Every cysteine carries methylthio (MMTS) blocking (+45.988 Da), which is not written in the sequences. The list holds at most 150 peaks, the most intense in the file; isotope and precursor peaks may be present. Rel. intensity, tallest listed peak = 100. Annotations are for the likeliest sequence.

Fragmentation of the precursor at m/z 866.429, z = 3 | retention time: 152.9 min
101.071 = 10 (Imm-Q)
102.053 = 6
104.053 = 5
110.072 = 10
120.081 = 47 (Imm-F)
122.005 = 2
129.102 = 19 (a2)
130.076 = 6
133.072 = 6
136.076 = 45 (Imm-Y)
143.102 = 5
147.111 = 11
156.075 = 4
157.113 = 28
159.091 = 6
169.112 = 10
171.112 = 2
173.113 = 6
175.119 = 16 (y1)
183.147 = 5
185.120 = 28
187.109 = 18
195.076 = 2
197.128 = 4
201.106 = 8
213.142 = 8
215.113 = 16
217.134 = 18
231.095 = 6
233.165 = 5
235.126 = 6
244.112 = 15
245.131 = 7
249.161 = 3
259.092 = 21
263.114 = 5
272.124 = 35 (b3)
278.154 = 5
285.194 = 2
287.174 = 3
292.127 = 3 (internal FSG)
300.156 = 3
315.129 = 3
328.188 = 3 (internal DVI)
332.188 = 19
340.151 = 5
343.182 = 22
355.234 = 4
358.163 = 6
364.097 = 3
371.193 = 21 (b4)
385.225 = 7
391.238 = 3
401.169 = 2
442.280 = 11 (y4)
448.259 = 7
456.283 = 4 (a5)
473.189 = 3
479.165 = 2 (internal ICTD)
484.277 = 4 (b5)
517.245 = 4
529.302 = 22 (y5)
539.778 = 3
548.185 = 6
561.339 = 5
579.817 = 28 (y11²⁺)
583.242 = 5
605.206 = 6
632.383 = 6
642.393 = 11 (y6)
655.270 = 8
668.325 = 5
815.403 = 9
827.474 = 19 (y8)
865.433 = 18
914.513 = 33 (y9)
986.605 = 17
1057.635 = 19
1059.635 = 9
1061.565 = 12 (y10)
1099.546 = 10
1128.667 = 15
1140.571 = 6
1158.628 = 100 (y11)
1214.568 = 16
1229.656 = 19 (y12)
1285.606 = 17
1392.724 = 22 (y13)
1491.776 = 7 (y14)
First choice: GVDVICTDGSIVYAPFSGQLSGPIR
Assignment confidence: near certain
PTMs: only the fixed ones | Molecular formula: C114H181N29O36S2 | Calculated monoisotopic mass: 2596.2665 Da | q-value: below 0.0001 | Neutral mass: 2596.265 Da
Probably co-isolated: EEVDQAAAGLLALGLMK [z=2] - b2 259.09, y2 278.15, b3 358.16, y3 391.24, y4 448.26, b4 473.19, y5 561.34, y6 632.38, y10 986.61

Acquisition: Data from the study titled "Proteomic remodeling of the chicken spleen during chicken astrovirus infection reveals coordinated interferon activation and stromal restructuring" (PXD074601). Sample origin: Gallus gallus. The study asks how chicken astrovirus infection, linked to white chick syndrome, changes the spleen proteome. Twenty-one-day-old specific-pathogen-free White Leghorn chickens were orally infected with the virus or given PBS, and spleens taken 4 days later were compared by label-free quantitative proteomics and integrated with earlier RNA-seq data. Spleen homogenized in SDS buffer, FASP digestion with trypsin/LysC after TCEP reduction and MMTS alkylation; nanoAcquity UPLC RP-18 160 min gradient, Q Exactive, data-dependent top-12 MS/MS, label-free quantification. The sample: strain: specific-pathogen-free White Leghorn; material: spleen; time: 4 days post-infection. The digesting enzyme was trypsin. The instrument was Q Exactive.